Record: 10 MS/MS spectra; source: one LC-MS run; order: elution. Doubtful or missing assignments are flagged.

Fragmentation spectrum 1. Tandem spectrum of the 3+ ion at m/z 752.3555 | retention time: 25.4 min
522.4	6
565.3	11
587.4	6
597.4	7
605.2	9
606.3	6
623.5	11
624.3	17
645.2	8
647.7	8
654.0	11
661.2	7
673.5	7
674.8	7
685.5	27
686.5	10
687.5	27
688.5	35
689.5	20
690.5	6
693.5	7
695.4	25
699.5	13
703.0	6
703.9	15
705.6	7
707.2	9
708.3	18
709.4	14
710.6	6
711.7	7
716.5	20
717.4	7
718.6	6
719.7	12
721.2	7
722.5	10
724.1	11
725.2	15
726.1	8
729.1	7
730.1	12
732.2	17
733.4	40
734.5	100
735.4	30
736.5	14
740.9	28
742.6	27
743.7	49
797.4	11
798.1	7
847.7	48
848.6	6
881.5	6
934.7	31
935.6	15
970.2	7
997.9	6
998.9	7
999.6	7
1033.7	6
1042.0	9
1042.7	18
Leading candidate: ATSGAC[Propionamide]TASQPQEAPPKPAEDK
Confidence in the match: 0.70
Alternatives: something unlisted (confidence 0.30)
Peak identities: 605.2 y11^2; 654.0 y12^2; 734.5 b8; 735.4 b8 iso1; 847.7 y16^2; 881.5 y8; 934.7 y17^2; 1042.0 y20^2

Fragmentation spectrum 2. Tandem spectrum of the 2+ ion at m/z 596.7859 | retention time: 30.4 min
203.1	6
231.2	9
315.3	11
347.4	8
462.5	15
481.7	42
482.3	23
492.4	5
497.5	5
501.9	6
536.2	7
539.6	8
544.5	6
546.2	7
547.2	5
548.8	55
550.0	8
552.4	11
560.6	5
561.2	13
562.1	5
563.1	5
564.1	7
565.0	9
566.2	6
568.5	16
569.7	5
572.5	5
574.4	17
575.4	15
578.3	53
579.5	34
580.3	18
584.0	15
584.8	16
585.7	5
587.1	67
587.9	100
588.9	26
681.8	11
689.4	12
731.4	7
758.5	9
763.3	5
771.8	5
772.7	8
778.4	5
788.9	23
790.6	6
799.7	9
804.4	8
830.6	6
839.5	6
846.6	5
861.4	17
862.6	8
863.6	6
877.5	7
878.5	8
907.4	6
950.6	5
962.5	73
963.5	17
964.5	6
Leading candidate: MVTGDNIN[Deamidated]TAR
Confidence in the match: 0.98
Mass error: +1.6 ppm
Peak identities: 231.2 b2; 347.4 y3; 462.5 y4; 481.7 y9^2; 587.9 precursor-18^2; 689.4 y6; 731.4 b7; 804.4 y7; 861.4 y8; 862.6 y8 iso1; 962.5 y9; 963.5 y9 iso1

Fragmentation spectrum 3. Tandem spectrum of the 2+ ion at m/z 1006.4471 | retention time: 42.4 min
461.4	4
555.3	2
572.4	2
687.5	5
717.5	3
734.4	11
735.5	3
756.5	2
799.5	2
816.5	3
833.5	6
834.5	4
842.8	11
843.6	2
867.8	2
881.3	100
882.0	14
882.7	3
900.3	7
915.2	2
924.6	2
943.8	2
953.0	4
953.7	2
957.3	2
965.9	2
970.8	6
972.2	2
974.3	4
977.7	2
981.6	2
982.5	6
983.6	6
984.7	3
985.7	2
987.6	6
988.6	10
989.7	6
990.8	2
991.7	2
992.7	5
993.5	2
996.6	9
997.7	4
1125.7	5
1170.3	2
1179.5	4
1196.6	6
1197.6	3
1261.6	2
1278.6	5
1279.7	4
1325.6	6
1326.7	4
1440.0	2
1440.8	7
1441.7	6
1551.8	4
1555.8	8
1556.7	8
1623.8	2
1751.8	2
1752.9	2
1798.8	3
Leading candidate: NVDKN[Deamidated]DEAEYVC[Carbamidomethyl]IAENK
Confidence in the match: 0.98
Mass error: -2.2 ppm
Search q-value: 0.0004
Peak identities: 461.4 y4; 555.3 b5-17; 572.4 b5; 687.5 b6; 717.5 y6-17; 734.4 y6; 735.5 y6 iso1; 799.5 b7-17; 833.5 y7; 834.5 y7 iso1; 842.8 y14^2; 900.3 y15^2; 988.6 a9; 996.6 y8; 1125.7 y9; 1196.6 y10; 1197.6 y10 iso1; 1261.6 b11-17; 1278.6 b11; 1279.7 b11 iso1; 1325.6 y11; 1326.7 y11 iso1; 1440.8 y12; 1441.7 y12 iso1; 1551.8 b13; 1555.8 y13; 1556.7 y13 iso1; 1751.8 b15; 1752.9 b15 iso1; 1798.8 y15

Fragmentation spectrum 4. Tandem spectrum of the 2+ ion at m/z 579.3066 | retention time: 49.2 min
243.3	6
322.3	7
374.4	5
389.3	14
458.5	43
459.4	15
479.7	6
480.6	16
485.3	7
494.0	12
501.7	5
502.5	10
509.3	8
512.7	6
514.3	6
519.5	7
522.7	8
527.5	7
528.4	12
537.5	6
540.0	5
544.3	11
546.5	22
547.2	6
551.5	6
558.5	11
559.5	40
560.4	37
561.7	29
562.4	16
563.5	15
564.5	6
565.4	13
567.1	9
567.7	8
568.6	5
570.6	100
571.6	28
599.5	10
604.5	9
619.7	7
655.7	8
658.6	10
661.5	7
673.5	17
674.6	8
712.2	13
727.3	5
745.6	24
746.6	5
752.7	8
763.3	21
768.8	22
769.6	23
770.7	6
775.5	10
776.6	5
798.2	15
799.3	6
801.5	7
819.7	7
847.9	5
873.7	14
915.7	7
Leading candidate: LENQITHFR
Confidence in the match: 0.99
Mass error: -0.2 ppm
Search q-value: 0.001
Peak identities: 243.3 b2; 322.3 y2; 458.5 y7^2; 485.3 b4; 560.4 y4; 570.6 precursor-18^2; 673.5 y5; 674.6 y5 iso1; 801.5 y6; 819.7 b7-17; 915.7 y7

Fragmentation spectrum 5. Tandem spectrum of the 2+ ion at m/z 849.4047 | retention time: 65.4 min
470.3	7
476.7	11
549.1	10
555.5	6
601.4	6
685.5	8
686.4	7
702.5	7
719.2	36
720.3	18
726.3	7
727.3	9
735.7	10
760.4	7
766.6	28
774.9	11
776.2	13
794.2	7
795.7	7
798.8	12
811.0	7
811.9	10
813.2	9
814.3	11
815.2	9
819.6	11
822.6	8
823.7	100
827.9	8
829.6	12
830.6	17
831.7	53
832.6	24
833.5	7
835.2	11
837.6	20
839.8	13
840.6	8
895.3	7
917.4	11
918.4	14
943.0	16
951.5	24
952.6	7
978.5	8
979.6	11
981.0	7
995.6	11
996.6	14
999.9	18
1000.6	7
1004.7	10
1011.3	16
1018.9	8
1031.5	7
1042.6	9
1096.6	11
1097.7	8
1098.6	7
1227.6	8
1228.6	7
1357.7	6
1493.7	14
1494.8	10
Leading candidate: NLLEMTFEC[Carbamidomethyl]QNLGK selected as M+1
Confidence in the match: 0.35
Alternatives: NLLEMTFEC[Carbamidomethyl]QN[Deamidated]LGK (confidence 0.25); something unlisted (confidence 0.40)
Peak identities for the leading candidate: 470.3 b4; 549.1 y9^2; 601.4 b5; 685.5 b6-17; 702.5 b6; 719.2 y6; 720.3 y6 iso1; 735.7 y12^2; 839.8 precursor-18^2; 978.5 b8; 995.6 y8; 1096.6 y9; 1097.7 y9 iso1; 1227.6 y10; 1228.6 y10 iso1; 1493.7 b12; 1494.8 b12 iso1

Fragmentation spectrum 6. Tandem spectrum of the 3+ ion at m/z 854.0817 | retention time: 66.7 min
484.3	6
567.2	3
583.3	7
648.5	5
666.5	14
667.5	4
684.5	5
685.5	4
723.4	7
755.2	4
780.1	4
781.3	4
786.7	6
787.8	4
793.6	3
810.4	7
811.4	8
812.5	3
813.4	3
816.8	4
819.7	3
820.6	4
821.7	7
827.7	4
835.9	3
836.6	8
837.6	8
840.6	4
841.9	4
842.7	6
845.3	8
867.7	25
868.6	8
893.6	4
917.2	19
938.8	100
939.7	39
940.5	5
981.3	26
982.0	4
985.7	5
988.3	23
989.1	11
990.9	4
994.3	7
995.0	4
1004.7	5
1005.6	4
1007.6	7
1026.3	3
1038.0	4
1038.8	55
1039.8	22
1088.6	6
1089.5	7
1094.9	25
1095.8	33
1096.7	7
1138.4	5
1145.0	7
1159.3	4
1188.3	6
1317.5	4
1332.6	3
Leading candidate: SPSVLTVPGLTETAVFSC[Carbamidomethyl]EAHN[Deamidated]DK
Confidence in the match: 0.60
Alternatives: SPSVLTVPGLTETAVFSC[Carbamidomethyl]EAHNDK selected as M+1 (confidence 0.30)
Peak identities for the leading candidate: 484.3 b5; 666.5 b7-18; 667.5 b7-18 iso1; 684.5 b7; 938.8 y17^2; 988.3 y18^2 or b19^2; 1038.8 y19^2; 1095.8 y20^2

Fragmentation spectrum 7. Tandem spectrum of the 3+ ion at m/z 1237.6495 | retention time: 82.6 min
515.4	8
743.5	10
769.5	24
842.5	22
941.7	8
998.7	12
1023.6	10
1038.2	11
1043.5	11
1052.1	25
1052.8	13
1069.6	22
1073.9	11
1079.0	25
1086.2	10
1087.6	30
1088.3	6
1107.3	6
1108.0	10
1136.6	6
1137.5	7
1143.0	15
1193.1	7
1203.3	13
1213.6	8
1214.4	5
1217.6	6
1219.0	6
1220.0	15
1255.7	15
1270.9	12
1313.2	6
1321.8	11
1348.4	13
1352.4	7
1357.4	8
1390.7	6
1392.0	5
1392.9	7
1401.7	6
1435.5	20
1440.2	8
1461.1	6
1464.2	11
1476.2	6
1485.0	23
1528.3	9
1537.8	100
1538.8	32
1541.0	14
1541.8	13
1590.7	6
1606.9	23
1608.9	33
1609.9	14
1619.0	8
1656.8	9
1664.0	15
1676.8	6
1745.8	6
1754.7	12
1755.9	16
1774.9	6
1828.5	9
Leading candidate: VWVN[Deamidated]GVKPGVVQYLGETQFAPGQWAGVVLDDPVGK
Confidence in the match: 0.75
Alternatives: something unlisted (confidence 0.25)
Peak identities: 515.4 y5; 743.5 y7; 769.5 y15^2; 842.5 y8; 941.7 y9; 998.7 y10; 1052.1 b19^2; 1069.6 y11; 1086.2 y21^2; 1087.6 b20^2; 1143.0 y22^2 or y33^3; 1255.7 y12; 1321.8 b24^2; 1348.4 b25-18^2; 1357.4 b25^2; 1435.5 b27^2; 1464.2 y28^2; 1485.0 b28^2; 1528.3 y29^2; 1537.8 y15; 1538.8 y15 iso1; 1541.0 b14; 1608.9 y16; 1609.9 y16 iso1; 1656.8 b31^2; 1664.0 y32^2; 1754.7 b33^2; 1755.9 y17

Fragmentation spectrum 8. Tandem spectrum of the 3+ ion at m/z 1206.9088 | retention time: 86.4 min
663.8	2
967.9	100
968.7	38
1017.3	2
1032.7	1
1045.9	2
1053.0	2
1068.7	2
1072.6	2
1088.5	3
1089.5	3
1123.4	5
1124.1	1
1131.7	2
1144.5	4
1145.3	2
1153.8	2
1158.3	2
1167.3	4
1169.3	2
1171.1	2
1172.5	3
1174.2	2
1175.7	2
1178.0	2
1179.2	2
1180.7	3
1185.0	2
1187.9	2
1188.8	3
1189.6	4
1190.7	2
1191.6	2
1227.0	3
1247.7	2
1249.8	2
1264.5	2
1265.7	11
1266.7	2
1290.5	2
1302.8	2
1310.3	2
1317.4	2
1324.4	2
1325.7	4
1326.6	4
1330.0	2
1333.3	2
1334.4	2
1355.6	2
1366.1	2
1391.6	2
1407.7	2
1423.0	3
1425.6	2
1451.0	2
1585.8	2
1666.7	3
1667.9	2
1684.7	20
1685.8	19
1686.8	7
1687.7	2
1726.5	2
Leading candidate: DEQDGASADAEPWAAAVPPEWVPIIQ[Deamidated]QDIQSQR
Confidence in the match: 0.25
Alternatives: DEQDGASADAEPWAAAVPPEWVPIIQQ[Deamidated]DIQSQR (confidence 0.25); DEQDGASADAEPWAAAVPPEWVPIIQQDIQ[Deamidated]SQR (confidence 0.20); DEQDGASADAEPWAAAVPPEWVPIIQQDIQSQ[Deamidated]R (confidence 0.20); something unlisted (confidence 0.10)
Peak identities for the leading candidate: 967.9 y16^2; 1053.0 y18^2; 1265.7 y22^2; 1666.7 b17-18; 1667.9 b17-18 iso1; 1684.7 b17; 1685.8 b17 iso1

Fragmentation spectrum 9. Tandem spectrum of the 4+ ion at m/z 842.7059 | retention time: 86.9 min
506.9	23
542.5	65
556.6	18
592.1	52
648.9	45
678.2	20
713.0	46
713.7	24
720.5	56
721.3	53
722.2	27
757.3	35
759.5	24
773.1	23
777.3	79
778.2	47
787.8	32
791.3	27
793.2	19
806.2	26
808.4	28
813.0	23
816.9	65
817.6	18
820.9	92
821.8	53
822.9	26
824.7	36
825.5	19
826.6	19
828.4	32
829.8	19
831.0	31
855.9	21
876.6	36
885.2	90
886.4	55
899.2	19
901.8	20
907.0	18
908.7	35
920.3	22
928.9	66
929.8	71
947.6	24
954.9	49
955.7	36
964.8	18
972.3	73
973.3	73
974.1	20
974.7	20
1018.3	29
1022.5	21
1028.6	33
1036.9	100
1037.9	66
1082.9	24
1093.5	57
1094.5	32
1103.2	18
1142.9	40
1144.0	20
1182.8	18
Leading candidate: SVFKPIVQIAVIESSESLDC[Carbamidomethyl]Q[Deamidated]LLAVTHAGVR
Confidence in the match: 0.40
Alternatives: SVFKPIVQIAVIESSESLDC[Carbamidomethyl]QLLAVTHAGVR selected as M+1 (confidence 0.05); something unlisted (confidence 0.55)
Peak identities for the leading candidate: 506.9 b9^2; 542.5 b10^2; 592.1 b11^2; 648.9 y18^3 or b12^2; 713.0 b13^2; 820.9 y15^2; 899.2 b17-18^2; 928.9 y17^2; 964.8 b18^2; 972.3 y18^2; 1022.5 b19^2; 1036.9 y19^2 or y10; 1093.5 y20^2; 1142.9 y21^2; 1182.8 b11

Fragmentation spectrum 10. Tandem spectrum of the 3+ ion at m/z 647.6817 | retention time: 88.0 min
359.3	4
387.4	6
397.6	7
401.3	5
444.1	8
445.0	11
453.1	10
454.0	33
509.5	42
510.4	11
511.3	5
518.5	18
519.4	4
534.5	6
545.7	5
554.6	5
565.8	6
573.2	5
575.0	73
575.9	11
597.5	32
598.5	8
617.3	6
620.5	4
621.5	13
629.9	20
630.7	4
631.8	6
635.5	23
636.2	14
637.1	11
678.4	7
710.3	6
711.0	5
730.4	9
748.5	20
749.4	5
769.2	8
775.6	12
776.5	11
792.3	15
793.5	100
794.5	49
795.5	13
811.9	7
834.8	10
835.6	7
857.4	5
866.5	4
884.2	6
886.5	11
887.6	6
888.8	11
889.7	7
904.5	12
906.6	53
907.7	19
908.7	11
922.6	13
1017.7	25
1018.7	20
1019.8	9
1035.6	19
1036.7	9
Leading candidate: SAAEYLLSSLIN[Deamidated]GSFLVR
Confidence in the match: 0.98
Mass error: -1.1 ppm
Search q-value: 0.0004
Peak identities: 359.3 b4; 387.4 y3; 453.1 b9-18^2; 454.0 y8^2; 509.5 b10-18^2; 518.5 b10^2; 534.5 y4; 575.0 b11^2; 597.5 y11^2; 617.3 b6-18; 621.5 y5; 635.5 b6; 678.4 y6; 748.5 b7; 749.4 b7 iso1; 775.6 y7-18; 792.3 y14^2; 793.5 y7; 794.5 y7 iso1; 834.8 b16^2; 904.5 b9-18; 906.6 y8; 907.7 y8 iso1; 922.6 b9; 1017.7 b10-18; 1018.7 b10-18 iso1; 1035.6 b10; 1036.7 b10 iso1

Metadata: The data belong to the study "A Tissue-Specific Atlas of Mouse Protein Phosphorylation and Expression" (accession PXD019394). The sample was obtained from Mus musculus. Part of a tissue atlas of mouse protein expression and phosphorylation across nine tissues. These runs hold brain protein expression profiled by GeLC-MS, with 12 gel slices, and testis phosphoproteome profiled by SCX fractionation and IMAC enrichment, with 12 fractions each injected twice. Experimental condition: run type: fraction series; material: brain; extract: whole proteome, in-gel tryptic digest; fraction: 4. Peptides were produced with trypsin as the protease. For these measurements the instrument was LTQ Orbitrap and fragmentation was done by CID. Fragment m/z values are accurate only to about 0.5.